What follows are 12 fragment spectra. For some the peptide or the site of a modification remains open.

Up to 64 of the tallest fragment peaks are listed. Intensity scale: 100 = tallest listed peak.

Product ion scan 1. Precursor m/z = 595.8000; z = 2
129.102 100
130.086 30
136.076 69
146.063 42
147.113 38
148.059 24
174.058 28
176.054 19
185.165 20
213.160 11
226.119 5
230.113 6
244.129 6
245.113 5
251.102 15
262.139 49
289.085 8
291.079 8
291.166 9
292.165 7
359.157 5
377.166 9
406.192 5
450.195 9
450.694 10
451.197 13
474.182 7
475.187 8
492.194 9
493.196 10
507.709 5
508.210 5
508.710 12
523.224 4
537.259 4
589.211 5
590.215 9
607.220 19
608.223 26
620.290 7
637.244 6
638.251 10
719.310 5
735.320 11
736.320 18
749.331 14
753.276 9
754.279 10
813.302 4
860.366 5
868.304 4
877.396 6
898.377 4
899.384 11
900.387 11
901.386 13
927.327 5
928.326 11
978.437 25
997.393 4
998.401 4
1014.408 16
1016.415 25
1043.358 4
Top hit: VLTQEDVDSGK
Confidence: secure
Next best: none
Modifications: none | Formula: C49H83N13O21 | Share of listed intensity explained: 31% | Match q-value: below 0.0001 | From protein: Pseudouridylate synthase 7 homolog (LOC113495350, A0A7E5VNC8) | Protein's organism: Trichoplusia ni | Neutral mass: 1189.585 Da
Fragment assignments:
129.102 100 y_1-H2O
130.086 30 y_1-NH3
136.076 69 n/a
146.063 42 n/a
147.113 38 y_1
148.059 24 n/a
174.058 28 n/a
176.054 19 n/a
185.165 20 a_2
213.160 11 b_2
226.119 5 n/a
230.113 6 n/a
244.129 6 y_5-H2O^2
245.113 5 n/a
251.102 15 n/a
262.139 49 n/a
289.085 8 n/a
291.079 8 n/a
291.166 9 y_3
292.165 7 n/a
359.157 5 n/a
377.166 9 n/a
406.192 5 y_4
450.195 9 n/a
450.694 10 n/a
451.197 13 n/a
474.182 7 n/a
475.187 8 n/a
492.194 9 n/a
493.196 10 n/a
507.709 5 n/a
508.210 5 n/a
508.710 12 n/a
523.224 4 n/a
537.259 4 y_10-H2O^2
589.211 5 n/a
590.215 9 n/a
607.220 19 n/a
608.223 26 n/a
620.290 7 y_6
637.244 6 n/a
638.251 10 n/a
719.310 5 n/a
735.320 11 n/a
736.320 18 n/a
749.331 14 y_7
753.276 9 n/a
754.279 10 n/a
813.302 4 n/a
860.366 5 y_8-NH3
868.304 4 n/a
877.396 6 y_8
898.377 4 n/a
899.384 11 n/a
900.387 11 n/a
901.386 13 n/a
927.327 5 n/a
928.326 11 n/a
978.437 25 y_9
997.393 4 n/a
998.401 4 n/a
1014.408 16 n/a
1016.415 25 n/a
1043.358 4 n/a

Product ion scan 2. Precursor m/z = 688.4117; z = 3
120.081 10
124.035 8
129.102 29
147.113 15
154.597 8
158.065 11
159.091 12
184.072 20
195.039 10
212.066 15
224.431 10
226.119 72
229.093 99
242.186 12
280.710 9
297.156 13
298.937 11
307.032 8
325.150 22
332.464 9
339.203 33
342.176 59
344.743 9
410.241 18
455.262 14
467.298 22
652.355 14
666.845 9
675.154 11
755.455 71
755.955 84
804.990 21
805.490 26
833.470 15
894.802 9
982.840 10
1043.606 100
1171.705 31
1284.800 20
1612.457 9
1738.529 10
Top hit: NNLLVPQIKPISASTLNLK
Confidence: secure
Next best: none
Modifications: none | Formula: C93H163N25O27 | Share of listed intensity explained: 76% | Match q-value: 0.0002 | From protein: Uncharacterized protein LOC113505707 (LOC113505707, A0A7E5WU02) | Protein's organism: Trichoplusia ni | Neutral mass: 2062.213 Da
Fragment assignments:
120.081 10 n/a
124.035 8 n/a
129.102 29 y_1-H2O
147.113 15 y_1
154.597 8 n/a
158.065 11 n/a
159.091 12 n/a
184.072 20 n/a
195.039 10 n/a
212.066 15 b_2-NH3
224.431 10 n/a
226.119 72 internal-PQ
229.093 99 b_2
242.186 12 y_2-H2O
280.710 9 n/a
297.156 13 n/a
298.937 11 n/a
307.032 8 n/a
325.150 22 b_3-NH3
332.464 9 n/a
339.203 33 internal-PQI
342.176 59 b_3
344.743 9 n/a
410.241 18 n/a
455.262 14 b_4
467.298 22 internal-PQIK
652.355 14 n/a
666.845 9 n/a
675.154 11 n/a
755.455 71 y_14^2
755.955 84 y_14^2+i
804.990 21 y_15^2
805.490 26 y_15^2+i
833.470 15 y_8
894.802 9 n/a
982.840 10 n/a
1043.606 100 y_10
1171.705 31 y_11
1284.800 20 y_12
1612.457 9 n/a
1738.529 10 n/a

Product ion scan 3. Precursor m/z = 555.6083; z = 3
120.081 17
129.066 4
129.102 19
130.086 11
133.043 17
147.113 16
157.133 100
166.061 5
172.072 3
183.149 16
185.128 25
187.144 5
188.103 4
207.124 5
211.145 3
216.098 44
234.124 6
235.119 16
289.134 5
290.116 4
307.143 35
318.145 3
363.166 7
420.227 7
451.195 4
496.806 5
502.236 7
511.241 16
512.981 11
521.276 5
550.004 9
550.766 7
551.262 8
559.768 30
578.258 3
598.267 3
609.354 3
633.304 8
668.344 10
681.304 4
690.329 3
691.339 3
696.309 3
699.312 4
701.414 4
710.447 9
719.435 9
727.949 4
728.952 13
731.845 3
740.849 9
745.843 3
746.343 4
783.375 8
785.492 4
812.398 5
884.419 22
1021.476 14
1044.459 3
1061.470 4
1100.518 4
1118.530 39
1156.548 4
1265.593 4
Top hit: ALTNFPHTDFTLC[+57.0215]K
Confidence: secure
Next best: none
Modifications: carbamidomethylation on C13 | Formula: C75H113N19O22S | Share of listed intensity explained: 76% | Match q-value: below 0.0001 | From protein: Eukaryotic translation initiation factor 3 subunit K (LOC113497375, A0A7E5VWI8) | Protein's organism: Trichoplusia ni | Neutral mass: 1663.803 Da
Fragment assignments:
120.081 17 immonium F
129.066 4 n/a
129.102 19 y_1-H2O
130.086 11 y_1-NH3
133.043 17 immonium C(cam)
147.113 16 y_1
157.133 100 a_2
166.061 5 n/a
172.072 3 n/a
183.149 16 n/a
185.128 25 b_2
187.144 5 n/a
188.103 4 internal-TN-CO
207.124 5 internal-PH-CO
211.145 3 n/a
216.098 44 internal-TN
234.124 6 n/a
235.119 16 internal-PH
289.134 5 y_2-H2O
290.116 4 y_2-NH3
307.143 35 y_2
318.145 3 n/a
363.166 7 internal-TNF
420.227 7 y_3
451.195 4 internal-PHTD
496.806 5 n/a
502.236 7 y_8-H2O^2
511.241 16 y_8^2
512.981 11 n/a
521.276 5 y_4
550.004 9 n/a
550.766 7 y_9-H2O^2
551.262 8 n/a
559.768 30 y_9^2
578.258 3 n/a
598.267 3 internal-PHTDF
609.354 3 n/a
633.304 8 y_10^2
668.344 10 y_5
681.304 4 n/a
690.329 3 y_11^2
691.339 3 n/a
696.309 3 n/a
699.312 4 internal-PHTDFT
701.414 4 n/a
710.447 9 n/a
719.435 9 n/a
727.949 4 n/a
728.952 13 n/a
731.845 3 y_12-H2O^2
740.849 9 y_12^2
745.843 3 n/a
746.343 4 n/a
783.375 8 y_6
785.492 4 n/a
812.398 5 n/a
884.419 22 y_7
1021.476 14 y_8
1044.459 3 n/a
1061.470 4 n/a
1100.518 4 y_9-H2O
1118.530 39 y_9
1156.548 4 n/a
1265.593 4 y_10

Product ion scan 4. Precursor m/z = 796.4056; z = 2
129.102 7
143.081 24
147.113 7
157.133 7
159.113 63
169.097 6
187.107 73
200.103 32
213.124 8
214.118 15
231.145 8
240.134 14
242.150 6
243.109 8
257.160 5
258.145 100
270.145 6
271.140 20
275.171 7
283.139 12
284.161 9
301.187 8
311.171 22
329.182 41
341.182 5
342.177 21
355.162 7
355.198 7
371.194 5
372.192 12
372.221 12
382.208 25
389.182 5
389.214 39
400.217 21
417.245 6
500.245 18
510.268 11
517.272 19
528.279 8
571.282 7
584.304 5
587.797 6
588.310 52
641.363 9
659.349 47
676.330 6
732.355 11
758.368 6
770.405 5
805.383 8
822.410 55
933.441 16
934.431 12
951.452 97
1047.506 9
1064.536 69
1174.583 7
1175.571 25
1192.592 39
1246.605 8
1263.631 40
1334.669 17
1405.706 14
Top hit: SVAAAQIEYAAQNQK
Confidence: secure
Next best: none
Modifications: none | Formula: C68H110N20O24 | Share of listed intensity explained: 92% | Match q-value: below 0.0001 | From protein: Eukaryotic translation initiation factor 3 subunit M (LOC113508254, A0A7E5X1G5) | Protein's organism: Trichoplusia ni | Neutral mass: 1590.797 Da
Fragment assignments:
129.102 7 y_1-H2O
143.081 24 internal-AA
147.113 7 y_1
157.133 7 n/a
159.113 63 a_2
169.097 6 b_2-H2O
187.107 73 b_2
200.103 32 internal-AQ
213.124 8 n/a
214.118 15 internal-AAA
231.145 8 n/a
240.134 14 b_3-H2O
242.150 6 internal-QI
243.109 8 internal-QN
257.160 5 y_2-H2O
258.145 100 b_3
270.145 6 n/a
271.140 20 internal-AAQ
275.171 7 y_2
283.139 12 n/a
284.161 9 n/a
301.187 8 a_4
311.171 22 b_4-H2O
329.182 41 b_4
341.182 5 n/a
342.177 21 internal-AAAQ
355.162 7 n/a
355.198 7 n/a
371.194 5 internal-QIE
372.192 12 y_3-NH3
372.221 12 a_5
382.208 25 b_5-H2O
389.182 5 n/a
389.214 39 y_3
400.217 21 b_5
417.245 6 n/a
500.245 18 y_4-NH3
510.268 11 b_6-H2O
517.272 19 y_4
528.279 8 b_6
571.282 7 y_5-NH3
584.304 5 n/a
587.797 6 y_10-H2O^2
588.310 52 y_5
641.363 9 b_7
659.349 47 y_6
676.330 6 n/a
732.355 11 n/a
758.368 6 n/a
770.405 5 b_8
805.383 8 y_7-NH3
822.410 55 y_7
933.441 16 y_8-H2O
934.431 12 y_8-NH3
951.452 97 y_8
1047.506 9 y_9-NH3
1064.536 69 y_9
1174.583 7 y_10-H2O
1175.571 25 y_10-NH3
1192.592 39 y_10
1246.605 8 y_11-NH3
1263.631 40 y_11
1334.669 17 y_12
1405.706 14 y_13

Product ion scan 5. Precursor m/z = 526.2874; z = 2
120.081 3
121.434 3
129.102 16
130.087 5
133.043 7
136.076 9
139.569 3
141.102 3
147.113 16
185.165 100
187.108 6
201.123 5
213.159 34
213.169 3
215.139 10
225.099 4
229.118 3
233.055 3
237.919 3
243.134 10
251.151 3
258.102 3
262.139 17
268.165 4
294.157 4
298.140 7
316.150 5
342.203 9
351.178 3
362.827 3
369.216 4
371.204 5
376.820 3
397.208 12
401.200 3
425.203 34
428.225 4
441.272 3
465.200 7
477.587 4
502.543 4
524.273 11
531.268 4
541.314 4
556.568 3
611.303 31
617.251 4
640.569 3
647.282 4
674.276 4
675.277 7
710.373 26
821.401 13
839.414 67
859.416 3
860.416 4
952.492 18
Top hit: VLEVSVYDK
Confidence: secure
Next best: none
Modifications: none | Formula: C48H78N10O16 | Share of listed intensity explained: 78% | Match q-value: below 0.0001 | From protein: Nucleoporin Nup43 (LOC113496447, A0A7E5VT44) | Protein's organism: Trichoplusia ni | Neutral mass: 1050.560 Da
Fragment assignments:
120.081 3 n/a
121.434 3 n/a
129.102 16 y_1-H2O
130.087 5 y_1-NH3
133.043 7 n/a
136.076 9 immonium Y
139.569 3 n/a
141.102 3 n/a
147.113 16 y_1
185.165 100 a_2
187.108 6 internal-VS
201.123 5 internal-EV-CO
213.159 34 b_2
213.169 3 n/a
215.139 10 internal-LE-CO
225.099 4 n/a
229.118 3 internal-EV
233.055 3 n/a
237.919 3 n/a
243.134 10 internal-LE
251.151 3 n/a
258.102 3 n/a
262.139 17 y_2
268.165 4 n/a
294.157 4 n/a
298.140 7 internal-EVS-H2O
316.150 5 internal-EVS
342.203 9 b_3
351.178 3 n/a
362.827 3 n/a
369.216 4 n/a
371.204 5 n/a
376.820 3 n/a
397.208 12 n/a
401.200 3 n/a
425.203 34 y_3
428.225 4 n/a
441.272 3 b_4
465.200 7 internal-SVYD
477.587 4 n/a
502.543 4 n/a
524.273 11 y_4
531.268 4 n/a
541.314 4 n/a
556.568 3 n/a
611.303 31 y_5
617.251 4 n/a
640.569 3 n/a
647.282 4 n/a
674.276 4 n/a
675.277 7 n/a
710.373 26 y_6
821.401 13 y_7-H2O
839.414 67 y_7
859.416 3 n/a
860.416 4 n/a
952.492 18 y_8

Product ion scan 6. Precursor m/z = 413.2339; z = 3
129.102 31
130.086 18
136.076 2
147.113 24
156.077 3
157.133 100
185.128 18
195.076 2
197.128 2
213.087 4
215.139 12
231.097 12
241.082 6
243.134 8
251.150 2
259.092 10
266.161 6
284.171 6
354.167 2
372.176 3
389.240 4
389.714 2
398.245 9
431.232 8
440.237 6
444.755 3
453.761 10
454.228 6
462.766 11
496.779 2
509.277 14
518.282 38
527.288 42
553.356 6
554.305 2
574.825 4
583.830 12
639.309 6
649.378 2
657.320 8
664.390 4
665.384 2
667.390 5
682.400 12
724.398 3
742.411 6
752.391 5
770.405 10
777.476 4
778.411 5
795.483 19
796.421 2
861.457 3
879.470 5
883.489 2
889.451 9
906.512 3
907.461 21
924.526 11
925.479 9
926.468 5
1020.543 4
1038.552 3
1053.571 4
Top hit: ALEELERLHK
Confidence: secure
Next best: none
Modifications: none | Formula: C54H92N16O17 | Share of listed intensity explained: 73% | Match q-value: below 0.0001 | From protein: Brain tumor protein-like (LOC113508404, A0A7E5X1Z5) | Protein's organism: Trichoplusia ni | Neutral mass: 1236.680 Da
Fragment assignments:
129.102 31 y_1-H2O
130.086 18 y_1-NH3
136.076 2 n/a
147.113 24 y_1
156.077 3 n/a
157.133 100 a_2
185.128 18 b_2
195.076 2 n/a
197.128 2 n/a
213.087 4 n/a
215.139 12 internal-LE-CO
231.097 12 internal-EE-CO
241.082 6 internal-EE-H2O
243.134 8 internal-LE
251.150 2 internal-LH
259.092 10 internal-EE
266.161 6 y_2-H2O
284.171 6 y_2
354.167 2 internal-LEE-H2O
372.176 3 internal-LEE
389.240 4 y_6-H2O^2
389.714 2 n/a
398.245 9 y_6^2
431.232 8 n/a
440.237 6 n/a
444.755 3 n/a
453.761 10 y_7-H2O^2
454.228 6 n/a
462.766 11 y_7^2
496.779 2 n/a
509.277 14 n/a
518.282 38 y_8-H2O^2
527.288 42 y_8^2
553.356 6 y_4
554.305 2 n/a
574.825 4 y_9-H2O^2
583.830 12 y_9^2
639.309 6 n/a
649.378 2 n/a
657.320 8 n/a
664.390 4 y_5-H2O
665.384 2 n/a
667.390 5 n/a
682.400 12 y_5
724.398 3 n/a
742.411 6 n/a
752.391 5 n/a
770.405 10 n/a
777.476 4 y_6-H2O
778.411 5 n/a
795.483 19 y_6
796.421 2 n/a
861.457 3 n/a
879.470 5 n/a
883.489 2 n/a
889.451 9 n/a
906.512 3 y_7-H2O
907.461 21 n/a
924.526 11 y_7
925.479 9 n/a
926.468 5 n/a
1020.543 4 n/a
1038.552 3 n/a
1053.571 4 y_8

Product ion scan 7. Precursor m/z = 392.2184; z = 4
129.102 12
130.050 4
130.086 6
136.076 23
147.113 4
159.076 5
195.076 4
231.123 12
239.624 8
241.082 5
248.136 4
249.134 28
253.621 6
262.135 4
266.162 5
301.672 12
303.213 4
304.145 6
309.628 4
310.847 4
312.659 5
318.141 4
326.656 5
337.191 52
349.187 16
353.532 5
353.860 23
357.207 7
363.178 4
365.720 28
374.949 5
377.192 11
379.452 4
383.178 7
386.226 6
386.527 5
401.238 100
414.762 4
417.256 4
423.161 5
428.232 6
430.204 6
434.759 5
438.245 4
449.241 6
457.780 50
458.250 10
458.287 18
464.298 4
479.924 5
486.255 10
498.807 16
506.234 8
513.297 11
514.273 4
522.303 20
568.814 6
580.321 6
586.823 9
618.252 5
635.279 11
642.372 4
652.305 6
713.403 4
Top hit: KHQEELAAARERK
Confidence: secure
Next best: none
Modifications: none | Formula: C65H112N24O21 | Share of listed intensity explained: 51% | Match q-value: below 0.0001 | From protein: Eukaryotic translation initiation factor 3 subunit A (LOC113502878, A0A7E5WI27) | Protein's organism: Trichoplusia ni | Neutral mass: 1564.844 Da
Fragment assignments:
129.102 12 y_1-H2O
130.050 4 n/a
130.086 6 y_1-NH3
136.076 23 n/a
147.113 4 y_1
159.076 5 n/a
195.076 4 n/a
231.123 12 n/a
239.624 8 n/a
241.082 5 n/a
248.136 4 n/a
249.134 28 b_2-NH3
253.621 6 b_4-NH3^2
262.135 4 b_4^2
266.162 5 b_2
301.672 12 n/a
303.213 4 y_2
304.145 6 n/a
309.628 4 n/a
310.847 4 n/a
312.659 5 n/a
318.141 4 b_5-NH3^2
326.656 5 b_5^2
337.191 52 n/a
349.187 16 n/a
353.532 5 n/a
353.860 23 n/a
357.207 7 y_6-NH3^2
363.178 4 n/a
365.720 28 y_6^2
374.949 5 n/a
377.192 11 b_3-NH3
379.452 4 n/a
383.178 7 n/a
386.226 6 n/a
386.527 5 n/a
401.238 100 y_7^2
414.762 4 n/a
417.256 4 n/a
423.161 5 n/a
428.232 6 n/a
430.204 6 n/a
434.759 5 n/a
438.245 4 n/a
449.241 6 n/a
457.780 50 y_8^2
458.250 10 n/a
458.287 18 n/a
464.298 4 n/a
479.924 5 y_12^3
486.255 10 n/a
498.807 16 n/a
506.234 8 b_4-NH3
513.297 11 y_9-H2O^2
514.273 4 n/a
522.303 20 y_9^2
568.814 6 n/a
580.321 6 n/a
586.823 9 y_10^2
618.252 5 n/a
635.279 11 b_5-NH3
642.372 4 y_5-NH3
652.305 6 b_5
713.403 4 y_6-NH3

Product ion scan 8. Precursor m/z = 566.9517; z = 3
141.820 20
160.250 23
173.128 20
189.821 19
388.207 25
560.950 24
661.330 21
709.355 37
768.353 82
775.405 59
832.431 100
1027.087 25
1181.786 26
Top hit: PPSPSSTNVGSGGRSPSK
Confidence: uncertain
Next best: none
Neutral mass: 1697.833 Da
Fragment assignments:
141.820 20 n/a
160.250 23 n/a
173.128 20 n/a
189.821 19 n/a
388.207 25 y_8^2
560.950 24 parent-H2O^3
661.330 21 n/a
709.355 37 y_15^2
768.353 82 b_8
775.405 59 y_8
832.431 100 y_9
1027.087 25 n/a
1181.786 26 n/a

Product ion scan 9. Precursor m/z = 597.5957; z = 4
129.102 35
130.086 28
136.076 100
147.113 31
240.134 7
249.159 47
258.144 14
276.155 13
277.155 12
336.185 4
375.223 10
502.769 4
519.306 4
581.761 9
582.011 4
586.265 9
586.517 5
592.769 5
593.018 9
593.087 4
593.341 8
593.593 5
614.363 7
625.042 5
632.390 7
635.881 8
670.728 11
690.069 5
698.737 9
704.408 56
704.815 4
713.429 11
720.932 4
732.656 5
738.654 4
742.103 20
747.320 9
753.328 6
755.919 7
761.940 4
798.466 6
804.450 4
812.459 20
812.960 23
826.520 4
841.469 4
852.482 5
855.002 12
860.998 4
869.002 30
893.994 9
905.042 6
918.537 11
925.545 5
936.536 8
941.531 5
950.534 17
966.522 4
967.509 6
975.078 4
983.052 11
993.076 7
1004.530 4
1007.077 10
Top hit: YLTHRIYGLPFRTPALIVEK
Confidence: secure
Next best: none
Modifications: none | Formula: C114H179N29O27 | Share of listed intensity explained: 60% | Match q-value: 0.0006 | From protein: Dynein light intermediate chain (LOC113507896, A0A7E5X1S9) | Protein's organism: Trichoplusia ni | Neutral mass: 2386.354 Da
Fragment assignments:
129.102 35 y_1-H2O
130.086 28 y_1-NH3
136.076 100 immonium Y
147.113 31 y_1
240.134 7 n/a
249.159 47 a_2
258.144 14 y_2-H2O
276.155 13 y_2
277.155 12 b_2
336.185 4 b_5^2
375.223 10 y_3
502.769 4 b_8^2
519.306 4 n/a
581.761 9 n/a
582.011 4 n/a
586.265 9 n/a
586.517 5 n/a
592.769 5 n/a
593.018 9 n/a
593.087 4 parent-H2O^4
593.341 8 parent-NH3^4
593.593 5 parent-NH3^4+i
614.363 7 n/a
625.042 5 y_16^3
632.390 7 n/a
635.881 8 y_11^2
670.728 11 y_17^3
690.069 5 n/a
698.737 9 n/a
704.408 56 y_18^3
704.815 4 n/a
713.429 11 n/a
720.932 4 y_13^2
732.656 5 n/a
738.654 4 n/a
742.103 20 y_19^3
747.320 9 n/a
753.328 6 n/a
755.919 7 n/a
761.940 4 n/a
798.466 6 n/a
804.450 4 n/a
812.459 20 n/a
812.960 23 n/a
826.520 4 n/a
841.469 4 n/a
852.482 5 n/a
855.002 12 n/a
860.998 4 n/a
869.002 30 n/a
893.994 9 b_15^2
905.042 6 n/a
918.537 11 n/a
925.545 5 n/a
936.536 8 n/a
941.531 5 b_16-H2O^2
950.534 17 b_16^2
966.522 4 n/a
967.509 6 n/a
975.078 4 n/a
983.052 11 n/a
993.076 7 n/a
1004.530 4 b_8
1007.077 10 b_17^2

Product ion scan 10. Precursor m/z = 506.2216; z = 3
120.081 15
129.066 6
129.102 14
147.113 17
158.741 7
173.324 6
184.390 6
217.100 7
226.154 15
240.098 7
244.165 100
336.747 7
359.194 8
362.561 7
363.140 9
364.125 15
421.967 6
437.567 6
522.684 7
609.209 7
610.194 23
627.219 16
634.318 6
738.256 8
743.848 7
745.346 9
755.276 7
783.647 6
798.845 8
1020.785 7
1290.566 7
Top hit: QDHMDQQQFDPK
Confidence: secure
Next best: none
Modifications: none | Formula: C63H93N19O23S | Share of listed intensity explained: 72% | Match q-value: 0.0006 | From protein: Nucleobindin-2 isoform X1 (LOC113493950, A0A7E5VHL9) | Protein's organism: Trichoplusia ni | Neutral mass: 1515.643 Da
Fragment assignments:
120.081 15 immonium F
129.066 6 n/a
129.102 14 y_1-H2O
147.113 17 y_1
158.741 7 n/a
173.324 6 n/a
184.390 6 n/a
217.100 7 n/a
226.154 15 y_2-H2O
240.098 7 n/a
244.165 100 y_2
336.747 7 n/a
359.194 8 y_3
362.561 7 n/a
363.140 9 b_3-H2O
364.125 15 b_3-NH3
421.967 6 n/a
437.567 6 n/a
522.684 7 n/a
609.209 7 b_5-H2O
610.194 23 b_5-NH3
627.219 16 b_5
634.318 6 y_5
738.256 8 b_6-NH3
743.848 7 n/a
745.346 9 y_6-NH3
755.276 7 b_6
783.647 6 n/a
798.845 8 n/a
1020.785 7 n/a
1290.566 7 n/a

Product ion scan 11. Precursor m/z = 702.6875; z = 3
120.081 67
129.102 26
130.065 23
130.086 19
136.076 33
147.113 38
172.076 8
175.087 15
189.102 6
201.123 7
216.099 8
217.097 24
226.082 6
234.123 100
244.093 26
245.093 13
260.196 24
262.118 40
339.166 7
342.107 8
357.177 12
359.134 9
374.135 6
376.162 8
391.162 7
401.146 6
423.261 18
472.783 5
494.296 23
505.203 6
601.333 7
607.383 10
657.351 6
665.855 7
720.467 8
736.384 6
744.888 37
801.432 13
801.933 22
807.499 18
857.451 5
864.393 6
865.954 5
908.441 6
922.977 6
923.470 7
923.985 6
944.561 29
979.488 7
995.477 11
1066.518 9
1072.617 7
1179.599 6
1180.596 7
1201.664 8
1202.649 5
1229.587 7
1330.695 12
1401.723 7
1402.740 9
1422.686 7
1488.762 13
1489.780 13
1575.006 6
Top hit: NFNELSAEEQHSLIAYLK
Confidence: secure
Next best: none
Modifications: none | Formula: C94H144N24O31 | Share of listed intensity explained: 78% | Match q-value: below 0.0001 | From protein: non-specific serine/threonine protein kinase (LOC113492874, A0A7E5VDN2) | Protein's organism: Trichoplusia ni | Neutral mass: 2105.041 Da
Fragment assignments:
120.081 67 immonium F
129.102 26 y_1-H2O
130.065 23 n/a
130.086 19 y_1-NH3
136.076 33 immonium Y
147.113 38 y_1
172.076 8 n/a
175.087 15 n/a
189.102 6 n/a
201.123 7 internal-LS
216.099 8 internal-NE-CO
217.097 24 n/a
226.082 6 internal-NE-H2O
234.123 100 a_2
244.093 26 internal-NE
245.093 13 b_2-NH3
260.196 24 y_2
262.118 40 b_2
339.166 7 internal-NEL-H2O
342.107 8 n/a
357.177 12 internal-NEL
359.134 9 b_3-NH3
374.135 6 n/a
376.162 8 b_3
391.162 7 internal-FNE
401.146 6 n/a
423.261 18 y_3
472.783 5 y_8^2
494.296 23 y_4
505.203 6 b_4
601.333 7 y_10^2
607.383 10 y_5
657.351 6 y_11-NH3^2
665.855 7 y_11^2
720.467 8 y_6
736.384 6 y_13-NH3^2
744.888 37 y_13^2
801.432 13 y_14^2
801.933 22 y_14^2+i
807.499 18 y_7
857.451 5 y_15-NH3^2
864.393 6 n/a
865.954 5 y_15^2
908.441 6 n/a
922.977 6 y_16^2
923.470 7 n/a
923.985 6 n/a
944.561 29 y_8
979.488 7 n/a
995.477 11 n/a
1066.518 9 n/a
1072.617 7 y_9
1179.599 6 n/a
1180.596 7 n/a
1201.664 8 y_10
1202.649 5 n/a
1229.587 7 n/a
1330.695 12 y_11
1401.723 7 y_12
1402.740 9 n/a
1422.686 7 n/a
1488.762 13 y_13
1489.780 13 n/a
1575.006 6 n/a

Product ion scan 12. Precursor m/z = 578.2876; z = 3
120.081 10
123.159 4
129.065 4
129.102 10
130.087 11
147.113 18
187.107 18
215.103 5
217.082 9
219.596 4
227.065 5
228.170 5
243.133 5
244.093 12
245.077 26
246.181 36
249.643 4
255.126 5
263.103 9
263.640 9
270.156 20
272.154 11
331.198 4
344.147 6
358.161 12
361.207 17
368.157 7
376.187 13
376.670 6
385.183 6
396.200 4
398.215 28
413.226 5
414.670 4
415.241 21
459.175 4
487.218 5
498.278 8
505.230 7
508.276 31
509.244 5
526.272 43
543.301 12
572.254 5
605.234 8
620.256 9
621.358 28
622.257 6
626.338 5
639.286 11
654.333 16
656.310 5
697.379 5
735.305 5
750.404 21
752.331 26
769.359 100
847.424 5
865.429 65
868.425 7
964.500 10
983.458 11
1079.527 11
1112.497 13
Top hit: [+42.0106]-ARQQQDVDELFDVK
Confidence: secure
Next best: none
Modifications: acetylation on the N-terminus | Formula: C74H117N21O27 | Share of listed intensity explained: 84% | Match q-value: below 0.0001 | From protein: Coatomer subunit epsilon (LOC113503389, A0A7E5WLW0) | Protein's organism: Trichoplusia ni | Neutral mass: 1731.841 Da
Fragment assignments:
120.081 10 immonium F
123.159 4 n/a
129.065 4 n/a
129.102 10 y_1-H2O
130.087 11 y_1-NH3
147.113 18 y_1
187.107 18 internal-DV-CO
215.103 5 internal-DV
217.082 9 internal-DE-CO
219.596 4 n/a
227.065 5 internal-DE-H2O
228.170 5 y_2-H2O
243.133 5 internal-EL
244.093 12 internal-QD
245.077 26 internal-DE
246.181 36 y_2
249.643 4 n/a
255.126 5 b_4-NH3^2
263.103 9 internal-FD
263.640 9 b_4^2
270.156 20 b_2
272.154 11 n/a
331.198 4 n/a
344.147 6 internal-VDE
358.161 12 internal-DEL
361.207 17 y_3
368.157 7 n/a
376.187 13 internal-LFD
376.670 6 b_6-NH3^2
385.183 6 b_6^2
396.200 4 n/a
398.215 28 b_3
413.226 5 internal-RQQ
414.670 4 n/a
415.241 21 n/a
459.175 4 internal-DVDE
487.218 5 n/a
498.278 8 a_4
505.230 7 internal-DELF
508.276 31 y_4
509.244 5 b_4-NH3
526.272 43 b_4
543.301 12 n/a
572.254 5 n/a
605.234 8 n/a
620.256 9 n/a
621.358 28 y_5
622.257 6 n/a
626.338 5 a_5
639.286 11 n/a
654.333 16 b_5
656.310 5 n/a
697.379 5 n/a
735.305 5 n/a
750.404 21 y_6
752.331 26 b_6-NH3
769.359 100 b_6
847.424 5 y_7-H2O
865.429 65 y_7
868.425 7 b_7
964.500 10 y_8
983.458 11 b_8
1079.527 11 y_9
1112.497 13 b_9

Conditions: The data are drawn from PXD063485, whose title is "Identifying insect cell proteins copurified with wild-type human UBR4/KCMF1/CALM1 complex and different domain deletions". The sample is from Trichoplusia ni. Conditions of this sample: strain: High Five cells; material: purified recombinant human UBR4/KCMF1/CALM1 complex with copurified insect proteins; extract: HisTrap affinity and size-exclusion purification. The proteins had been digested by trypsin. How were the spectra acquired? On Orbitrap Exploris 480, using HCD.